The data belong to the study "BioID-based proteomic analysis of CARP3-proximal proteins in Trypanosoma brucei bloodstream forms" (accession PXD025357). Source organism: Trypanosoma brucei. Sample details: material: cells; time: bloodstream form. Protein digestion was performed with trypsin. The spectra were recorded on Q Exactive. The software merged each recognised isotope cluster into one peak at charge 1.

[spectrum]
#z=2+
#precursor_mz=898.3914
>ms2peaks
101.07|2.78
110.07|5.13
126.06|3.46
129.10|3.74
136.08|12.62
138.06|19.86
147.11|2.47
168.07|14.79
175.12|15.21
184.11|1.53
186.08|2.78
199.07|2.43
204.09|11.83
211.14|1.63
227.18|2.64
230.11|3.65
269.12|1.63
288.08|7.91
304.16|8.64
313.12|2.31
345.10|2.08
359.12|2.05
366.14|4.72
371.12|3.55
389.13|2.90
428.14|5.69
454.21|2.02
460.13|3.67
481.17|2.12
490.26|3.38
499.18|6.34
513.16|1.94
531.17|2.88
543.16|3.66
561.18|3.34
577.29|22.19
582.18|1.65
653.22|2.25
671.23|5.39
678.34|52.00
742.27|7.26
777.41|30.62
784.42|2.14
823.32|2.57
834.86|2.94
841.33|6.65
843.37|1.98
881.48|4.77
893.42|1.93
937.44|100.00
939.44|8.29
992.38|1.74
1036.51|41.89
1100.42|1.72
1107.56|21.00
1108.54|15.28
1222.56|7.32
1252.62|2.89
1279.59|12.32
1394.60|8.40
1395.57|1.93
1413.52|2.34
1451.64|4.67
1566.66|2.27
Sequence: AGTN(deam)GDGDAVC(cam)VTSSVER (firm)
Precursor error: -0.4 ppm
Explained intensity: 65%
Bond coverage: 12 of 17
Neutral mass: 1794.768 Da
Residues the ladder does not order: A1-T3, G5-D6, G7-D8, S15-V16
Peak identities:
  101.07 a2
  175.12 y1
  230.11 b3
  288.08 internal-N(deam)GD
  304.16 y2
  345.10 internal-N(deam)GDG
  359.12 internal-DGDA
  389.13 internal-TN(deam)GD
  490.26 y4
  499.18 b6-18
  577.29 y5
  671.23 b8-18
  678.34 y6
  742.27 b9-18
  777.41 y7
  841.33 b10-18
  937.44 y8
  1036.51 y9
  1107.56 y10
  1279.59 y12
  1451.64 y14
  1566.66 y15